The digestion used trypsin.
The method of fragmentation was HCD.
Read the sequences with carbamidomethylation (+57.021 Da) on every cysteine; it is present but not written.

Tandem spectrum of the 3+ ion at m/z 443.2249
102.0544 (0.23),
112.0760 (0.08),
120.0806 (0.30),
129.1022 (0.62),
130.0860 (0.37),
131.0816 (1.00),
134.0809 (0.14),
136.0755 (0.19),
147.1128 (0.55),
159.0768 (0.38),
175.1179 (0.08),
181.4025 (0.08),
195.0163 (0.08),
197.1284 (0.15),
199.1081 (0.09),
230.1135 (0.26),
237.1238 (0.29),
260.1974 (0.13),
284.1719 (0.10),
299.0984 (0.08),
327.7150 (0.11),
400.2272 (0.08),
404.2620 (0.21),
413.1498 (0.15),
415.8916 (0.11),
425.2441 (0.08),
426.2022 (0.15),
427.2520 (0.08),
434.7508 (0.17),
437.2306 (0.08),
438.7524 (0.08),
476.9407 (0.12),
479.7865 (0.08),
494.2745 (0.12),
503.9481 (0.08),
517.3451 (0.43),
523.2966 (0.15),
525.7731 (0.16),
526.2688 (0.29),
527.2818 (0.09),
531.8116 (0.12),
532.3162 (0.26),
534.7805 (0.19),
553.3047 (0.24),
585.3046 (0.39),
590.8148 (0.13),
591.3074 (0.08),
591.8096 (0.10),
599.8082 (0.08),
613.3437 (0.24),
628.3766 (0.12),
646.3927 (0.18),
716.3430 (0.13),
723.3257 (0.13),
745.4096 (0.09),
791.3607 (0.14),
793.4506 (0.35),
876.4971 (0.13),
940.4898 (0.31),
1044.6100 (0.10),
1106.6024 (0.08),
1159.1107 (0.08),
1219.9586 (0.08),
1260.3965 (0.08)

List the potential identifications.
SATQM(+15.99)FELTRK
Estimated confidence: 0.99

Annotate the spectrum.
| m/z | ion |
|---|---|
| 147.1128 | y1 |
| 404.2620 | y3 |
| 517.3451 | y4 |
| 646.3927 | y5 |
| 793.4506 | y6 |
| 940.4898 | y7 |
| 534.7805 | y8++ |
| 585.3046 | y9++ |
| 159.0768 | b2 |
| 129.1022 | y1-H2O |
| 130.0860 | y1-NH3 |
| 628.3766 | y5-H2O |
| 876.4971 | y7-CH4SO |
| 525.7731 | y8-H2O++ |
| 526.2688 | y8-NH3++ |
| 553.3047 | y9-CH4SO++ |
| 131.0816 | a2 |
| 437.2306 | precursor-H2O+++ |
| 230.1135 | internal TQ |
| 102.0544 | E immonium |
| 120.0806 | F immonium |

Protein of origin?
Disheveled-associated activator of morphogenesis 1 (DAAM1, Q9Y4D1), residues 359 to 369.